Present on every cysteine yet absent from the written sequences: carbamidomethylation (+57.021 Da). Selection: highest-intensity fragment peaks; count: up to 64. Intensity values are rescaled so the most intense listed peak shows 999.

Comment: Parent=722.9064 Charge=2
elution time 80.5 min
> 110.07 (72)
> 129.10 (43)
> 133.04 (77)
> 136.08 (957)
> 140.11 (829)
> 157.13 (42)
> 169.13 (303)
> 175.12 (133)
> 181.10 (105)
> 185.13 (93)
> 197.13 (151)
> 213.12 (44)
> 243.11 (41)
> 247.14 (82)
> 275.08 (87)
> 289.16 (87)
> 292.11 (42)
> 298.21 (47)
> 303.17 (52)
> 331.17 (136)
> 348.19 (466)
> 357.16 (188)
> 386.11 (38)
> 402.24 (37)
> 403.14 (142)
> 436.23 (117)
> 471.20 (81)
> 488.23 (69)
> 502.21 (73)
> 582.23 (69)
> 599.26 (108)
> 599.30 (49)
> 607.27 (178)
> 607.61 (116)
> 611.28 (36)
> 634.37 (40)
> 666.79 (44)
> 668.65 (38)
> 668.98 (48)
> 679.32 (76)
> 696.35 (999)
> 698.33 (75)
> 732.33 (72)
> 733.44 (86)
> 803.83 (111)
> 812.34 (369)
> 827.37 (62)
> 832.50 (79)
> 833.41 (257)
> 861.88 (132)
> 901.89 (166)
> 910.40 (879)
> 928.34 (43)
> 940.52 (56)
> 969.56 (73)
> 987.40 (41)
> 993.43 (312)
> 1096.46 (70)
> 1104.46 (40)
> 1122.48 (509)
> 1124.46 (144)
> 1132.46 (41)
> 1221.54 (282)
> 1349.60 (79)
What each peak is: immonium H at 110.07, y1 at 175.12, y5 at 634.37, y6 at 733.44, y7 at 832.50, y8 at 969.56
Putative IDs: {"FSGK[Propionyl]HVVFIAQR": "30%"}
Precursor neutral mass: 1443.798 Da

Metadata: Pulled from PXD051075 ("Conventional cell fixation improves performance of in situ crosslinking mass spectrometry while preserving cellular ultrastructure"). Species listed for the study: Escherichia coli and Homo sapiens. The sample: strain: A549; material: cells; treatment: no fixation; dose: 1 mM labeling reagent; time: 30 min labeling; medium: Ham's F-12K with 10% FBS. Proteins were proteolysed with trypsin. Note that the data were acquired on Orbitrap Eclipse with HCD fragmentation.